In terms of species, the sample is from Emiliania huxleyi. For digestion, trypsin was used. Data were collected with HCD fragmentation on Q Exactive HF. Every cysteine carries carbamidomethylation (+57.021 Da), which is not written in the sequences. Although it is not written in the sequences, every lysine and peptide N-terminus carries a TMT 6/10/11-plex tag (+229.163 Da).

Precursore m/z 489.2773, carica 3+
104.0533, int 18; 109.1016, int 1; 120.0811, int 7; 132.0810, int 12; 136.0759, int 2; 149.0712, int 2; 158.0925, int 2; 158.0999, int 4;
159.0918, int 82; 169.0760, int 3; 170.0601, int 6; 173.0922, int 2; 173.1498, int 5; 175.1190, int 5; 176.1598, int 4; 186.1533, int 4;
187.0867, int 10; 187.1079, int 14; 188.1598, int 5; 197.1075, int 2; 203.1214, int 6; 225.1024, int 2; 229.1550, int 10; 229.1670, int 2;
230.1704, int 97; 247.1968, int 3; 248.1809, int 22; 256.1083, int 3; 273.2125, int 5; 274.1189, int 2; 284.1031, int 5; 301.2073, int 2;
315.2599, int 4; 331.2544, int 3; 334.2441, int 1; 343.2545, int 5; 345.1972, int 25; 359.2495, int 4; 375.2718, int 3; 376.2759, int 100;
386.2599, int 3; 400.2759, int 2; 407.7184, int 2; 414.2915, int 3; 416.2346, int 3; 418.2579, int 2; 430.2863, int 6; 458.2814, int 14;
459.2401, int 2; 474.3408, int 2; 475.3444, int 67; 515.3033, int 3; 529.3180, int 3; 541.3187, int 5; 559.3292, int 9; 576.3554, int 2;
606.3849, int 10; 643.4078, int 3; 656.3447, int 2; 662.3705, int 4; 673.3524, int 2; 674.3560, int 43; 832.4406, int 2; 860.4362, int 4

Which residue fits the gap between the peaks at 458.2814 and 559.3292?
That is a gap of 101.0478, so it matches threonine (T) (residue mass 101.0477).

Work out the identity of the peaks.
y1 +K = 376.2759, y2 +V = 475.3444, y3 +M = 606.3849, b1 +D = 345.1972, b2 +L = 458.2814, b3 +T = 559.3292, b4 +D = 674.3560, b5 +W = 860.4362, y1-NH3 = 359.2495, b3-H2O = 541.3187, b4-H2O = 656.3447, a2 = 430.2863, a5 = 832.4406, imm M = 104.0533, imm W = 159.0918, intact tag = 230.1704

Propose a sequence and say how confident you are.
DLTDWMVK (0.99)

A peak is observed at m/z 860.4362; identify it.
The peak at m/z 860.4362 is assigned to b5, which represents the first 5 residues (DLTDW), charge 1+.

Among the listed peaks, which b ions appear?
b1, b2, b3, b4 and b5.